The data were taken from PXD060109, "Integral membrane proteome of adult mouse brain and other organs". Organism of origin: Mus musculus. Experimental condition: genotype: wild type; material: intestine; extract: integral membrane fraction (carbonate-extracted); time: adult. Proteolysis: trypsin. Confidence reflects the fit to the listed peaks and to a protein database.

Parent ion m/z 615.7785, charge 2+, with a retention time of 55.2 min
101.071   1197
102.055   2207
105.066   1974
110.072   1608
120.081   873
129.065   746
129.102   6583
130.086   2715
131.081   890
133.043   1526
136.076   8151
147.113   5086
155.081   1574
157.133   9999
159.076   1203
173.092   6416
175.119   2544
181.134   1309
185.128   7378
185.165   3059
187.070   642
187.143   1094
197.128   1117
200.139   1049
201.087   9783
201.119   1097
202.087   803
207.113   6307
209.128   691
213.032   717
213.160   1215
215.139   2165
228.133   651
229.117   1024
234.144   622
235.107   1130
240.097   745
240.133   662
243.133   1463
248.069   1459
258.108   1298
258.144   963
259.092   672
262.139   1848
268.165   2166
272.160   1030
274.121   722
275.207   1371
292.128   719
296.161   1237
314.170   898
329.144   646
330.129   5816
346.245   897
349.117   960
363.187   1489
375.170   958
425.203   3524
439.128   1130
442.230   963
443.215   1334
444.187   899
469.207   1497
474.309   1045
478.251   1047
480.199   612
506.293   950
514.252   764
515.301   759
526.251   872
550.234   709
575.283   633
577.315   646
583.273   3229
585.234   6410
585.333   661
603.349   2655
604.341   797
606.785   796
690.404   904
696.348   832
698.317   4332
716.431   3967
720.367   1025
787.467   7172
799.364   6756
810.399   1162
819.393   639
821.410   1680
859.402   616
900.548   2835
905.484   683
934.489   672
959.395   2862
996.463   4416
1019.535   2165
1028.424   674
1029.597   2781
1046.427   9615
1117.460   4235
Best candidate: LASC[Carbamidomethyl]TLC[Carbamidomethyl]YDK (very high)
Modified residues: carbamidomethylation on C4 and carbamidomethylation on C7
Chemical formula: C51H83N13O18S2
Error: +0.3 ppm
Share of listed intensity explained: 40%
Bonds covered: 9 of 9
From protein: Collagen alpha-4(VI) chain (Col6a4, A2AX52)
Residues: 1953-1962
Protein's organism: Mus musculus
Order not shown by the fragments: none
Ions assigned: 147.113 -> y1; 262.139 -> y2; 425.203 -> y3; 585.234 -> y4; 698.317 -> y5; 799.364 -> y6; 959.395 -> y7; 480.199 -> y7^2; 1046.427 -> y8; 1117.460 -> y9; 185.128 -> b2; 272.160 -> b3; 129.102 -> y1-18; 130.086 -> y1-17; 1028.424 -> y8-18; 550.234 -> y9-18^2; 157.133 -> a2; 349.117 -> SC[Carbamidomethyl]T internal; 375.170 -> C[Carbamidomethyl]TL internal; 439.128 -> C[Carbamidomethyl]YD internal; 133.043 -> C(cam) immonium; 136.076 -> Y immonium
Further peaks fit a co-eluting peptide: LVNSQLVTTEK (2+, m/z 616.35): 213.160 -> b2; 478.251 -> y4; 577.315 -> y5; 690.404 -> y6; 1019.535 -> y9